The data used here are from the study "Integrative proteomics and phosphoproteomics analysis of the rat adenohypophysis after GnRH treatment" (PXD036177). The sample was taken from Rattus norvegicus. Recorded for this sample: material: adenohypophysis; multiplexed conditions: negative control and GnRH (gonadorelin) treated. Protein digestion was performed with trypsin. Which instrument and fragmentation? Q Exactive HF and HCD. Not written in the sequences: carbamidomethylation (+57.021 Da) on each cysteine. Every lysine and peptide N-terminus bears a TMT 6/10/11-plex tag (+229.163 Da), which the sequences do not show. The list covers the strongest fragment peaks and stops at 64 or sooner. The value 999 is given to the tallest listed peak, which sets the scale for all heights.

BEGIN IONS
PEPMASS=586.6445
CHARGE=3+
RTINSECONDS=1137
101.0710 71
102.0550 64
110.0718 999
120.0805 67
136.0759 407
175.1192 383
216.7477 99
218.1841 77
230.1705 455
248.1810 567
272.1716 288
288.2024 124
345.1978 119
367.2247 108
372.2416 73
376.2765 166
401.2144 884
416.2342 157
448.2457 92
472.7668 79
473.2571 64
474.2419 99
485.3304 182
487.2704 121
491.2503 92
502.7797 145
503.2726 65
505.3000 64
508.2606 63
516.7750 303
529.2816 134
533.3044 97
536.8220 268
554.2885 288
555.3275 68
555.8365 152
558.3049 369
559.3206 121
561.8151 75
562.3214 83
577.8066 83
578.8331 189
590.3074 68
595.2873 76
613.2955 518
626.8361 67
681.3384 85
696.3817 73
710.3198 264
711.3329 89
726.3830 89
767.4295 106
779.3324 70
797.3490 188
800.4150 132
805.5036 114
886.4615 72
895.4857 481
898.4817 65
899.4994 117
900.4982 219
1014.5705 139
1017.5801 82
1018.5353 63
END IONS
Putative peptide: HELSAQHIPDPER
Confidence: very high, 99%
Could also be: none in contention
Theoretical neutral mass: 1756.9059 Da | Share of listed intensity explained: 40% | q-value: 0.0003 | Precursor neutral mass: 1756.912 Da | Stretches of unproven order: H1-S4, P9-D10, P11-E12
Ions assigned: 175.12: y1; 401.21: y3; 613.30: y5; 726.38: y6; 696.38: b4; 767.43: b5; 895.49: b6; 448.25: b6 2+; 516.78: b7 2+; 595.29: y5-H2O; 508.26: b7-NH3 2+; 101.07: imm(Q); 102.06: imm(E); 110.07: imm(H); 230.17: cleaved tag